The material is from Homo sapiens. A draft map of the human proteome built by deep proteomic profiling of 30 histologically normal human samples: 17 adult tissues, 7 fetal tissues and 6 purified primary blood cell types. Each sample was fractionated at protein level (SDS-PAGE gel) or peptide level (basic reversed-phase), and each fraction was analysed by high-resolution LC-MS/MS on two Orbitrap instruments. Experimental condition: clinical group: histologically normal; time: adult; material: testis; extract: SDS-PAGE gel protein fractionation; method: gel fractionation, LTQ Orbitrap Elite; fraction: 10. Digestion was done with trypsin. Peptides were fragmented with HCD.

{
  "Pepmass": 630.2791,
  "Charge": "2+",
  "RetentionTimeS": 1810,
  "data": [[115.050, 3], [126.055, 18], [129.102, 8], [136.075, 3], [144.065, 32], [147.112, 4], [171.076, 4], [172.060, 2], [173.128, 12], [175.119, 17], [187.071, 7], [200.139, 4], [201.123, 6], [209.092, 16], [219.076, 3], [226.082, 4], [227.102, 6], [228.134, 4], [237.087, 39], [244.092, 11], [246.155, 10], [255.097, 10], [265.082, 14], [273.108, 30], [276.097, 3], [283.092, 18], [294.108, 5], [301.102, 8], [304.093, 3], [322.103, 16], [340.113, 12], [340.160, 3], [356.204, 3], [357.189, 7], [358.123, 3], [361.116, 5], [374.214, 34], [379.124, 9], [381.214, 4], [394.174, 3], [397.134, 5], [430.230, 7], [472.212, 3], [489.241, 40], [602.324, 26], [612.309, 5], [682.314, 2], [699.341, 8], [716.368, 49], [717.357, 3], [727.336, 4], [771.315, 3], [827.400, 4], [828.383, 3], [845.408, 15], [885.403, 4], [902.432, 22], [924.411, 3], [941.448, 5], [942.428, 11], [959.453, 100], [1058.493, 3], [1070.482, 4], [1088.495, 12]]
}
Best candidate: [Acetyl]-EEGGENLDQAR, 99%
Calculated monoisotopic mass: 1258.5426 Da; Share of listed intensity explained: 70%; Cleavages seen: 10 of 10; From protein: Annexin A6 (ANXA6, P08133); Protein's organism: Homo sapiens; Observed mass: 1258.544 Da
Peaks accounted for: 115.05: internal GG, 144.07: a1, 172.06: b1, 175.12: y1, 187.07: internal EG, 200.14: internal NL-CO, 226.08: internal EN-H2O, 228.13: internal NL, 244.09: internal EN, 246.16: y2, 273.11: a2, 283.09: b2-H2O, 301.10: b2, 340.11: b3-H2O, 356.20: y3-H2O, 357.19: y3-NH3, 358.12: b3, 374.21: y3, 397.13: b4-H2O, 472.21: y4-NH3, 489.24: y4, 602.32: y5, 699.34: y6-NH3, 716.37: y6, 771.32: b7, 827.40: y7-H2O, 828.38: y7-NH3, 845.41: y7, 885.40: y8-NH3, 902.43: y8, 941.45: y9-H2O, 942.43: y9-NH3, 959.45: y9, 1070.48: y10-H2O, 1088.50: y10